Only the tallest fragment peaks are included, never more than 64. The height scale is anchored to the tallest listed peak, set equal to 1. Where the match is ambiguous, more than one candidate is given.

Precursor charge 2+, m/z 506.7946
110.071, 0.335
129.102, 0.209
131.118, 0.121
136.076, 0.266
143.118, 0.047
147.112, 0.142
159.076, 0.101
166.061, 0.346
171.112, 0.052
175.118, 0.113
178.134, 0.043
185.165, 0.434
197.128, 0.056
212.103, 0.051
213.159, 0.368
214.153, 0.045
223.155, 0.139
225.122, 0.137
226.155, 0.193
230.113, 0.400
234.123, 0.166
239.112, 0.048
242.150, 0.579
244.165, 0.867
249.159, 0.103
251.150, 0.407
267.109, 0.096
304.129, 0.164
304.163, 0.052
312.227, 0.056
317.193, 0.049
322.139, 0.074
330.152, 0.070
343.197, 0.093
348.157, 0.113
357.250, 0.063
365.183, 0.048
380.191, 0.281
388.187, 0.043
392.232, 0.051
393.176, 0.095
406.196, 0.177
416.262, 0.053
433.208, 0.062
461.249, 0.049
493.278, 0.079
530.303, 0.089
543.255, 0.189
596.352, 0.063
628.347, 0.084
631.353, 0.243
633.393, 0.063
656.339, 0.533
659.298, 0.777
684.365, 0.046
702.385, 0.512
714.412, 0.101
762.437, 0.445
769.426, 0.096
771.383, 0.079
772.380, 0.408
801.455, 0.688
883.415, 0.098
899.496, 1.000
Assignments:
147.112  y1
244.165  y2
357.250  y3
633.393  y5
762.437  y6
899.496  y7
251.150  b2
380.191  b3
493.278  b4
656.339  b5
769.426  b6
129.102  y1-H2O
226.155  y2-H2O
223.155  a2
628.347  a5
388.187  internal ELY-H2O
406.196  internal ELY
543.255  internal HELY
110.071  immonium H
136.076  immonium Y
Proposed sequence: IHELYLPK
Assignment confidence: 99%
PTMs: none
Calculated monoisotopic mass: 1011.5753 Da
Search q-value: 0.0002
Measured neutral mass: 1011.575 Da
Order not shown by the fragments: none
Likely interfering peptide: VLVATNVAAR/2 at m/z 507.31, with y1 175.118, b2 213.159, b3 312.227, y3 317.193, y4 416.262, y5 530.303, y6 631.353, y7 702.385, y8 801.455

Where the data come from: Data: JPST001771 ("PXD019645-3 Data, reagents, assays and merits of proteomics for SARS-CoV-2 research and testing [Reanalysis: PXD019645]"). Recorded for this sample: material: cells. The protease used was trypsin. Acquired on Orbitrap Fusion Lumos.